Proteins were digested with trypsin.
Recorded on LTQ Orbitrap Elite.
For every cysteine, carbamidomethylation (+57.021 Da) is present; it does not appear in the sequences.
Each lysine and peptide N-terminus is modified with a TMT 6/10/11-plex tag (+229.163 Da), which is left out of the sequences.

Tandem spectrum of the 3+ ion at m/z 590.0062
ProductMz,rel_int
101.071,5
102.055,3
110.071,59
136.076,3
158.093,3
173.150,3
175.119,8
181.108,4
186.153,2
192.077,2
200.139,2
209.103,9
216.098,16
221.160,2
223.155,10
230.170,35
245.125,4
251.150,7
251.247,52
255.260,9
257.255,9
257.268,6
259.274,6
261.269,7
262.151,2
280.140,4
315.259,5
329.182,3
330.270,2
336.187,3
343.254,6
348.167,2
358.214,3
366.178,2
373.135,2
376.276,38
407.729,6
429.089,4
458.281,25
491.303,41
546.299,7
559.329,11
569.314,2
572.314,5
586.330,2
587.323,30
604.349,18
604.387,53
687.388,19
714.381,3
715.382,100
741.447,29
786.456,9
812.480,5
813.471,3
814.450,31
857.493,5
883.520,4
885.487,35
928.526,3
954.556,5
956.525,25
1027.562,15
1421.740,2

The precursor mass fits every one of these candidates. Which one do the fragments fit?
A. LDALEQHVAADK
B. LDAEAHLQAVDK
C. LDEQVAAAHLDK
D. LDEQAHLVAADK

Selected: C, LDEQVAAAHLDK. Ion matches (b and y): 4 for A, 4 for B, 15 for C and 6 for D.

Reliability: 99%
What each peak is: 376.28 (y1 +K); 491.30 (y2 +D); 604.39 (y3 +L); 741.45 (y4 +H); 812.48 (y5 +A); 883.52 (y6 +A); 954.56 (y7 +A); 343.25 (b1 +L); 458.28 (b2 +D); 587.32 (b3 +E); 715.38 (b4 +Q); 814.45 (b5 +V); 885.49 (b6 +A); 956.53 (b7 +A); 1027.56 (b8 +A); 569.31 (b3-H2O); 315.26 (a1); 559.33 (a3); 687.39 (a4); 786.46 (a5); 857.49 (a6); 928.53 (a7); 181.11 (internal-AH-CO); 209.10 (internal-AH); 223.16 (internal-HL-CO); 251.15 (internal-HL); 280.14 (internal-AAH); 366.18 (internal-HLD); 373.14 (internal-DEQ); 101.07 (Q immonium); 102.06 (E immonium); 110.07 (H immonium); 230.17 (tag ion)